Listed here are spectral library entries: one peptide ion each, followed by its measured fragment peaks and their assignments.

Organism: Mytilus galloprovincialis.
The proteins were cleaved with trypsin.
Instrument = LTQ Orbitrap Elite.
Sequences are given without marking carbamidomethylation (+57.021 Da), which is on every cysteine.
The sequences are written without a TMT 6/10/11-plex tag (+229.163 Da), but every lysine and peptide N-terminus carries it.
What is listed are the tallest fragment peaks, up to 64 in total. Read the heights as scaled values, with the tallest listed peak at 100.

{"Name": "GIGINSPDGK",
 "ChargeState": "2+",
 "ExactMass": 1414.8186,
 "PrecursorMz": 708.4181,
 "peak_list": [[120.080, 2.6], [143.118, 2.7], [173.149, 5.5], [186.153, 7.4], [188.159, 8.1], [202.082, 2.5], [228.134, 2.9], [229.166, 2.7], [230.170, 77.6, "whole tag"], [233.132, 2.0], [251.247, 95.5], [253.242, 86.7], [253.254, 97.1], [255.248, 100.0], [255.261, 70.0], [257.255, 66.5], [257.268, 69.0], [259.197, 9.2, "a1"], [259.262, 69.7], [259.274, 63.5], [276.169, 2.0], [287.191, 41.4, "b1"], [318.148, 2.2], [330.269, 2.2], [351.311, 3.4], [372.281, 31.1, "a2"], [376.276, 11.6, "y1"], [400.275, 19.8, "b2"], [429.302, 4.0, "a3"], [432.295, 2.5], [433.297, 55.7, "y2"], [445.769, 2.3], [457.297, 44.9, "b3"], [488.251, 2.7], [542.386, 22.0, "a4"], [548.326, 4.0, "y3"], [555.354, 2.0], [557.347, 2.7], [570.381, 20.5, "b4"], [639.404, 2.3], [645.377, 39.1, "y4"], [656.431, 8.0, "a5"], [684.424, 29.3, "b5"], [732.409, 19.2, "y5"], [743.461, 15.8, "a6"], [753.444, 2.9, "b6-H2O"], [771.456, 14.8, "b6"], [829.427, 3.4, "y6-NH3"], [846.453, 18.3, "y6"], [857.421, 3.5], [959.535, 3.6, "y7"], [981.511, 4.0], [983.535, 17.0, "b8"], [1016.556, 10.8, "y8"], [1040.558, 3.8, "b9"], [1058.567, 5.9], [1129.643, 2.5, "y9"], [1186.665, 5.9], [1240.678, 5.3], [1243.682, 4.1], [1257.706, 2.9], [1258.698, 19.6], [1260.707, 17.9], [1415.826, 21.1, "precursor"]]}
Confidence in the match: confident

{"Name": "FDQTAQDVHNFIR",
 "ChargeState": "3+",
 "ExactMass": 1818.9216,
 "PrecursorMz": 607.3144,
 "peak_list": [[101.070, 12.9, "Q immonium"], [110.071, 72.9, "H immonium"], [120.081, 17.7, "F immonium"], [136.076, 5.3], [158.092, 7.8, "y1-NH3"], [166.061, 5.4], [175.119, 37.6, "y1"], [186.124, 13.6], [186.153, 5.9], [188.160, 6.5], [207.088, 5.3], [214.118, 13.5], [227.067, 5.2], [230.170, 77.5, "whole tag"], [233.165, 5.4], [234.124, 10.7, "internal-NF-CO"], [237.134, 8.2, "internal-VH"], [244.093, 8.5, "internal-DQ"], [252.109, 19.9, "internal-HN"], [253.241, 82.9], [253.254, 69.8], [255.248, 94.4], [255.261, 89.6], [259.262, 55.3], [259.275, 56.6], [261.268, 87.9], [262.119, 9.8, "internal-NF"], [271.176, 10.1, "y2-NH3"], [288.203, 5.8, "y2"], [349.244, 9.8, "a1"], [352.163, 6.5, "internal-DVH"], [376.276, 16.3], [377.239, 19.7, "b1"], [399.177, 9.5, "internal-HNF"], [433.277, 6.1], [435.271, 18.3, "y3"], [463.193, 5.5], [466.203, 5.6, "internal-DVHN"], [466.298, 8.9], [474.240, 9.4], [492.266, 100.0, "b2"], [509.292, 38.3], [532.288, 10.4, "y4-NH3"], [549.315, 50.2, "y4"], [562.355, 7.6], [592.329, 18.9, "a3"], [620.324, 59.7, "b3"], [669.346, 10.9, "y5-NH3"], [677.344, 8.3], [686.374, 61.9, "y5"], [693.377, 18.2, "a4"], [703.361, 22.3, "b4-H2O"], [721.372, 43.1, "b4"], [752.327, 15.3], [764.416, 9.2, "a5"], [785.441, 25.7, "y6"], [792.408, 17.2, "b5"], [900.470, 22.5, "y7"], [920.462, 5.4, "b6"], [1011.497, 5.5, "y8-NH3"], [1028.526, 9.4, "y8"], [1035.493, 28.4, "b7"], [1099.554, 8.0, "y9"], [1588.828, 5.5]]}
Confidence in the match: confident

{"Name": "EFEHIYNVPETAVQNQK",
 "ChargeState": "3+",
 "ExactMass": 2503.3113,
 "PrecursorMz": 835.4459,
 "peak_list": [[110.069, 20.6, "H immonium"], [136.076, 6.9, "Y immonium"], [199.107, 3.1, "internal-PE-CO"], [227.103, 6.0, "internal-PE"], [230.170, 30.5, "whole tag"], [251.247, 24.8], [253.241, 22.4], [253.254, 23.6], [255.248, 24.6], [255.261, 22.3], [257.255, 26.0], [259.262, 25.4], [259.274, 25.4], [310.140, 2.8, "internal-PET-H2O"], [328.150, 5.6, "internal-PET"], [359.213, 4.4, "b1"], [372.697, 3.9], [376.276, 15.6, "y1"], [399.186, 5.2, "internal-PETA"], [443.237, 3.6, "b5++"], [477.322, 3.6], [478.285, 2.8, "a2"], [487.308, 3.4, "y2-NH3"], [504.335, 7.2, "y2"], [506.281, 7.4, "b2"], [562.340, 6.7], [581.788, 4.5, "b7++"], [591.363, 4.5], [607.328, 7.8, "a3"], [618.377, 14.3, "y3"], [635.324, 73.4, "b3"], [722.404, 3.2], [729.408, 5.0, "y4-NH3"], [744.389, 10.4, "a4"], [746.435, 15.3, "y4"], [772.382, 100.0, "b4"], [817.497, 4.5], [845.503, 4.6, "y5"], [885.465, 6.6, "b5"], [1017.593, 4.3, "y7"], [1162.572, 5.7, "b7"], [1243.679, 12.3, "y9"]]}
Confidence in the match: confident